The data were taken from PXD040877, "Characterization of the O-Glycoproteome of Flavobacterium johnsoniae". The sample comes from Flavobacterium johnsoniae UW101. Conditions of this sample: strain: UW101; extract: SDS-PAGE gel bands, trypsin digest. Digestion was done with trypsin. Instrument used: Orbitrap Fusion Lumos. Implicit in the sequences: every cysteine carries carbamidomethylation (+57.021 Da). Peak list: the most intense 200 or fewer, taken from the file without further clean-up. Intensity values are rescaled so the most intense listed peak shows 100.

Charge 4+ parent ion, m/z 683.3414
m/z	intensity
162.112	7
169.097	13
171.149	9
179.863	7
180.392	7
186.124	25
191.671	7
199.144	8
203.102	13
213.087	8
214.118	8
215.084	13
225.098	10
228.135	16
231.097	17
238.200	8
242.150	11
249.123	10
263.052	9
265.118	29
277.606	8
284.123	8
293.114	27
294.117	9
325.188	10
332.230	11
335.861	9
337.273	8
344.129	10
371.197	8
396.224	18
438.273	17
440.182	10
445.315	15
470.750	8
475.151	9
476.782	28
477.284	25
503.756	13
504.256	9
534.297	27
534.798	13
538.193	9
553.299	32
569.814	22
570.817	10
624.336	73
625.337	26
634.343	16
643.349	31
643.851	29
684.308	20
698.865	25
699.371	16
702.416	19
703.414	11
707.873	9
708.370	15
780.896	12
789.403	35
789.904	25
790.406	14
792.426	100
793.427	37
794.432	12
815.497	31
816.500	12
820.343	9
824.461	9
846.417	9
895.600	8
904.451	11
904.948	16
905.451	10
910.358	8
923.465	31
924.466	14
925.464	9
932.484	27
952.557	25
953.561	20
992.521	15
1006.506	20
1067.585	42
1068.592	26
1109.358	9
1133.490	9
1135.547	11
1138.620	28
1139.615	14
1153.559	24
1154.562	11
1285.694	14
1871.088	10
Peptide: APLNLDPAMTEYEFAN[+0.9840]HIQELGKK (probable)
Modifications: deamidation on N16 | Precursor mass error: -0.2 ppm | Explained intensity: 78% | Bond coverage: 15 of 23
Explained peaks:
169.10  b(2)
186.12  internal-GK
203.10  internal-TE-28
213.09  internal-DP
228.14  internal-LN
231.10  internal-TE
242.15  internal-IQ
265.12  internal-EY-28
284.12  internal-DPA
293.11  internal-EY
294.12  internal-EY iso1
325.19  internal-PLN
332.23  y(3)
396.22  b(4)
438.27  internal-PLNL
440.18  internal-YEF
445.32  y(4)
476.78  y(8)^2
477.28  y(8)^2 iso1
534.30  y(9)^2
534.80  y(9)^2 iso1
553.30  internal-PLNLD
569.81  y(10)^2
624.34  b(6)
625.34  b(6) iso1
634.34  y(11)-18^2
643.35  y(11)^2
643.85  y(11)^2 iso1
698.87  y(12)-18^2
699.37  y(12)-18^2 iso1
702.42  y(6)
703.41  y(6) iso1
707.87  y(12)^2
780.90  y(13)-17^2
789.40  y(13)^2
789.90  y(13)^2 iso1
790.41  y(13)^2 iso2
792.43  b(8)
793.43  b(8) iso1
794.43  b(8) iso2
815.50  y(7)
816.50  y(7) iso1
904.45  y(15)^2
904.95  y(15)^2 iso1
905.45  y(15)^2 iso2
923.47  b(9)
924.47  b(9) iso1
925.46  b(9) iso2
952.56  y(8)
953.56  y(8) iso1
1006.51  b(10)-18
1067.59  y(9)
1068.59  y(9) iso1
1135.55  b(11)-18
1138.62  y(10)
1139.62  y(10) iso1
1153.56  b(11)
1154.56  b(11) iso1
1285.69  y(11)